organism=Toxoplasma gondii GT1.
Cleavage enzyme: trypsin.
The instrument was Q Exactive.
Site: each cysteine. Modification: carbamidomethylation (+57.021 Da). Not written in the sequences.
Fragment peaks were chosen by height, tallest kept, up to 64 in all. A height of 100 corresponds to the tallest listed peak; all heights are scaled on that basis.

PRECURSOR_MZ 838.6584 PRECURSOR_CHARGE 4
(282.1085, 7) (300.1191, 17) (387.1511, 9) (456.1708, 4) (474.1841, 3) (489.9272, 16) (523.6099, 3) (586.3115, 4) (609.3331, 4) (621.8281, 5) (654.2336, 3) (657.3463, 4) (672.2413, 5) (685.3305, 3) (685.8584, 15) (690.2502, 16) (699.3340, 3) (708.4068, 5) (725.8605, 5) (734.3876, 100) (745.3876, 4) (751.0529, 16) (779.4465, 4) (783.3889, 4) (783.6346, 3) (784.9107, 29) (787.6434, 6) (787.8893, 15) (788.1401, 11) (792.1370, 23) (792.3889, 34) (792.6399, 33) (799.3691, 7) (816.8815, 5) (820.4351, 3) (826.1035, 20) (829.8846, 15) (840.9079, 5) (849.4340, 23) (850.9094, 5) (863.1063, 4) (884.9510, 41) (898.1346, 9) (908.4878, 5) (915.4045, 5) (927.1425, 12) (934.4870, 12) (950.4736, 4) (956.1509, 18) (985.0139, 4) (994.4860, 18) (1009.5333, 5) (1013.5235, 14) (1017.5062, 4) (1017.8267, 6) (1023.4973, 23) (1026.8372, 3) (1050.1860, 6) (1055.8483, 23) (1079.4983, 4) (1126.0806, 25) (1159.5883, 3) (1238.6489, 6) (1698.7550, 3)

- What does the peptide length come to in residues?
  35 amino acid residues.

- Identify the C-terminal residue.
  R = arginine.

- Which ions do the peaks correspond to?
  m/z 282.1085: internal-PSD-H2O
m/z 300.1191: internal-PSD
m/z 387.1511: internal-PSDS
m/z 474.1841: internal-PSDSS
m/z 489.9272: y16+++
m/z 523.6099: y17+++
m/z 586.3115: y12++
m/z 609.3331: internal-PKPQGT
m/z 621.8281: y13++
m/z 657.3463: y14++
m/z 685.8584: y15++
m/z 734.3876: y16++
m/z 751.0529: y24+++
m/z 784.9107: y17++
m/z 792.1370: y33++++
m/z 792.3889: y33++++ 13C
m/z 792.6399: y33++++ 13C2
m/z 826.1035: y26+++
m/z 840.9079: y18-NH3++
m/z 849.4340: y18++
m/z 884.9510: y19++
m/z 898.1346: y28+++
m/z 927.1425: y29+++
m/z 934.4870: y20++
m/z 956.1509: y30+++
m/z 985.0139: y21++
m/z 994.4860: y31+++
m/z 1013.5235: y22++
m/z 1023.4973: y32+++
m/z 1055.8483: y33+++
m/z 1126.0806: y24++
m/z 1238.6489: y26++

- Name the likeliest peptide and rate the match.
  GEPSDSSSEPKPQGTVAETPGAASAAAAEVGRPSR, 0.99